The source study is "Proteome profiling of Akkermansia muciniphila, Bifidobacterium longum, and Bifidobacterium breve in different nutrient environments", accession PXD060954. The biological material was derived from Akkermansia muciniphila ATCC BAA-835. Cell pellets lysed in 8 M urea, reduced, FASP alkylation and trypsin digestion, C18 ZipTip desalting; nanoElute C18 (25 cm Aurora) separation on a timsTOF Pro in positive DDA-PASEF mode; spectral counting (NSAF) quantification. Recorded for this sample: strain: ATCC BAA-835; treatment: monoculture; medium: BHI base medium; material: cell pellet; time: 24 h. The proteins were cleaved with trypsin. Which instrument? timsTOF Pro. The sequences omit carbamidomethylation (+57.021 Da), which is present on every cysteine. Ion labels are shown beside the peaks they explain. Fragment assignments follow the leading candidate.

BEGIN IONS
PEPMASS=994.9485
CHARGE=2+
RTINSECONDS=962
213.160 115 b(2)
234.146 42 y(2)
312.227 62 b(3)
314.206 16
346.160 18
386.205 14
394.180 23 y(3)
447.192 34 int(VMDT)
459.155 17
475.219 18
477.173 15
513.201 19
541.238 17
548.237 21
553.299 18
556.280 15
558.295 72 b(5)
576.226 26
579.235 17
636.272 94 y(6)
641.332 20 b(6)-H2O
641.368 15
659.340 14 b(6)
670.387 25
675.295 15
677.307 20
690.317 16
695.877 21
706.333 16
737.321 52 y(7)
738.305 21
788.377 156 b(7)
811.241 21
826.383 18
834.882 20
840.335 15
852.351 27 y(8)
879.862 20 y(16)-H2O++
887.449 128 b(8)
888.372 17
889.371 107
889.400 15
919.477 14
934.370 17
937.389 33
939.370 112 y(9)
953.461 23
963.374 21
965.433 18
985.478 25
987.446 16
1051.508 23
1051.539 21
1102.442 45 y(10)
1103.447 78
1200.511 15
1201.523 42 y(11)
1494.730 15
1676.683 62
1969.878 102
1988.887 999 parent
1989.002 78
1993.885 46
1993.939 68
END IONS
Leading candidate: VLVMDTEVYSN[+0.9840]TGGQCSK (confidence 98%)
Modified residues: deamidation on N11 | Theoretical neutral mass: 1987.8867 Da | Intensity explained: 62% | Bonds covered: 12 of 17 | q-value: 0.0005 | Organism: Akkermansia muciniphila